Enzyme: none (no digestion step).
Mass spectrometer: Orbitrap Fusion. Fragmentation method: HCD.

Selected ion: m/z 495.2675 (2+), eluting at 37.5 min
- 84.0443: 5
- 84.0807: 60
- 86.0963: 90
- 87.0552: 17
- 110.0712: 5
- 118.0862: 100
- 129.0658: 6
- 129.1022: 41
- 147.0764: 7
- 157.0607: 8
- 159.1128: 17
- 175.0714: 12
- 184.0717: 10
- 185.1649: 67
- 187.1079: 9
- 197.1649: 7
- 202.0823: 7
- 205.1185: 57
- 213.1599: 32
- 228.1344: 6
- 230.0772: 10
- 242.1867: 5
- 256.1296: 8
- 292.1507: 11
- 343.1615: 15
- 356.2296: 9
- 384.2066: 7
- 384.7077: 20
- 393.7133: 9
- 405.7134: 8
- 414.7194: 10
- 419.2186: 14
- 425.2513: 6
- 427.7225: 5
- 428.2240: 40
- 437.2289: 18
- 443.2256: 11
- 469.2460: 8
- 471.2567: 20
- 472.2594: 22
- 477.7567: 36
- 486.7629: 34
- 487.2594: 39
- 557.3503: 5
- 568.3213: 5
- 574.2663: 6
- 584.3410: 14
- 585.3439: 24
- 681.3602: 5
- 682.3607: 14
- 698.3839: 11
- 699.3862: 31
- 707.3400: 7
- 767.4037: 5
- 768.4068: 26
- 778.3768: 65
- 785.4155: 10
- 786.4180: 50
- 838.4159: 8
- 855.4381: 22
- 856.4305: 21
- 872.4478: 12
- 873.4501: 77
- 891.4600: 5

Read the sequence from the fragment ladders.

At charge 2+, a precursor m/z of 495.2675 gives a neutral mass of 988.520 Da.

With water plus a proton (19.018) as the starting point, the y ladder from the C-terminus reads:
y1 118.0862: +99.0684 = V
y2 205.1185: +87.0323 = S
y3 292.1507: +87.0322 = S
From the final y ion to the whole peptide (MH+): 697.38 = a gap that this step does not resolve

Take a proton (1.007) as the start and read the b series from the N-terminus:
b2 242.1867: +241.1794 = maybe K + L/I; order not shown
b3 356.2296: +114.0429 = N
b4 471.2567: +115.0271 = D
b5 584.3410: +113.0843 = L/I
b6 698.3839: +114.0429 = N
b7 785.4155: +87.0316 = S
b8 872.4478: +87.0323 = S
MH+ minus water minus the last b ion: 99.07 = V

These singly charged ions give only part of the sequence: {241.1794}NDLNSSV. I and L are not distinguished.

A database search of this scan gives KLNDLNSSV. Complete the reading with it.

KL accounts for the 241.1794 gap (calc. 241.179).
Its calculated mass is 988.519 Da, and the precursor gives 988.520.

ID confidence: confident, 99%
Labelled peaks: 84.0807 Imm-K-17, 86.0963 Imm-L/I, 87.0552 Imm-N, 118.0862 y1, 187.1079 y2-18, 205.1185 y2, 242.1867 b2, 292.1507 y3, 343.1615 int. LND, 356.2296 b3, 384.2066 b7-18^2, 427.7225 b8-18^2, 471.2567 b4, 584.3410 b5, 681.3602 b6-17, 698.3839 b6, 767.4037 b7-18, 785.4155 b7, 872.4478 b8
Likely also present: VIADKQMSV/2 at m/z 495.77, with 213.1599 b2, 707.3400 y6, 778.3768 y7, 786.4180 b7, 873.4501 b8, 891.4600 y8